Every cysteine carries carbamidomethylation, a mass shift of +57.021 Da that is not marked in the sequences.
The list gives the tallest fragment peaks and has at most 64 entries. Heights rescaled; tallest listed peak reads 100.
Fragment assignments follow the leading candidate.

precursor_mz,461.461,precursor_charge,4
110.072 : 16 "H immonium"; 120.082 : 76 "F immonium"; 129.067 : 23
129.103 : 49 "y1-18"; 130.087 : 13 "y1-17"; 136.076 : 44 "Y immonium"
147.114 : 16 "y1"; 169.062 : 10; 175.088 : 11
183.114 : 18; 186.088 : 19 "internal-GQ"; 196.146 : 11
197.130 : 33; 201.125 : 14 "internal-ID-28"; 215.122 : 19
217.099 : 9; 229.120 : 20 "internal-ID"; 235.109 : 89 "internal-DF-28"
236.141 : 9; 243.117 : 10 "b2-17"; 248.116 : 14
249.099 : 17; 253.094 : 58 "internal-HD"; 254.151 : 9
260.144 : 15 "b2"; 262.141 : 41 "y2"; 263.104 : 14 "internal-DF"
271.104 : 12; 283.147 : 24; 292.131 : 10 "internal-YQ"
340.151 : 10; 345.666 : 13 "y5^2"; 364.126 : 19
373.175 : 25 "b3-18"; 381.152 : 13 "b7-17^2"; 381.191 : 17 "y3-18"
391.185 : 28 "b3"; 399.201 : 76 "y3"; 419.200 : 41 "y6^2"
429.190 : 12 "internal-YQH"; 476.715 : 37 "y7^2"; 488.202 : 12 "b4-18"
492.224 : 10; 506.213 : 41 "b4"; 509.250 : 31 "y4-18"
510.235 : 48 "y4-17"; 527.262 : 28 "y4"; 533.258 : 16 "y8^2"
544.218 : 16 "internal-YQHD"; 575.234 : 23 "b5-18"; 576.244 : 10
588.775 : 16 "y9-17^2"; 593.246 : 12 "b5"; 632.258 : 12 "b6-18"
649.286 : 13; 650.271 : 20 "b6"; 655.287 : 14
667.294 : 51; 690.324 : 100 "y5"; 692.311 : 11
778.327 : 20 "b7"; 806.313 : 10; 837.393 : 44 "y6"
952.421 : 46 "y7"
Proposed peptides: {"KMMDSGQIDFYQHDK": "99%"}
PTMs: none
Calculated mass: 1841.8077 Da
Intensity explained: 77%
Bonds covered: 13 of 14
Precursor neutral mass: 1841.815 Da

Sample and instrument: Sample species: Homo sapiens. The digestion used trypsin. Ions fragmented via HCD.